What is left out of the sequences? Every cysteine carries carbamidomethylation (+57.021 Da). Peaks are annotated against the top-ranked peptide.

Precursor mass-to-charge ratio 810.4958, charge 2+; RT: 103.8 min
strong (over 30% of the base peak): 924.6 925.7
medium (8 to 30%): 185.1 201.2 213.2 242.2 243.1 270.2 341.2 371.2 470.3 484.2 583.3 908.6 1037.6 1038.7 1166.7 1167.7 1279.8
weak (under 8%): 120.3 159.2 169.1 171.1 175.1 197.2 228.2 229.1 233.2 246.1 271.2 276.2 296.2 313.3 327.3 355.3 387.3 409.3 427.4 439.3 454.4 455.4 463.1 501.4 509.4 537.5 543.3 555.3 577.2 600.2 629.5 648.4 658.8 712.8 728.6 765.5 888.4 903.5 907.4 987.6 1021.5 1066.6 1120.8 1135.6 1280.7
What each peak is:
- y1, 175.1
- y2, 246.1
- y6, 629.5
- y7, 728.6
- y9, 924.6
- y10, 1037.6
- y11, 1166.7
- y12, 1279.8
- b2, 213.2
- b3, 270.2
- b4, 341.2
- b5, 454.4
- b6, 583.3
- y2-H2O, 228.2
- y2-NH3, 229.1
- a2, 185.1
- a3, 242.2
- a4, 313.3
- a6, 555.3
- a8, 765.5
- y9 M+1, 925.7
- y10 M+1, 1038.7
- y11 M+1, 1167.7
- y12 M+1, 1280.7
Rank 1: VLGAIEIPVVAQALAR
Confidence in the match: 0.99
Modifications: none; Chemical formula: C74H130N20O20; Monoisotopic mass: 1618.9770 Da; Intensity explained: 60%; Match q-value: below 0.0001; Protein match: 6,7-dimethyl-8-ribityllumazine synthase (ribH, I7FD83); Position in protein: 55-70; Taxon: Mycolicibacterium smegmatis; Observed mass: 1618.977 Da; Residues whose order the peaks leave open: V1-L2, P8-V9, A11-L14

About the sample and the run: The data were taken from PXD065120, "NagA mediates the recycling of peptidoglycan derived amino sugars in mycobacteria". Organism: Mycolicibacterium smegmatis. Sample conditions: material: whole cells; medium: Middlebrook 7H9; time: mid-exponential phase (OD600 0.8); genotype: nagA deletion mutant. The enzyme used for digestion was trypsin. MS/MS acquired on Orbitrap Fusion. Fragment tolerance: 0.5 m/z.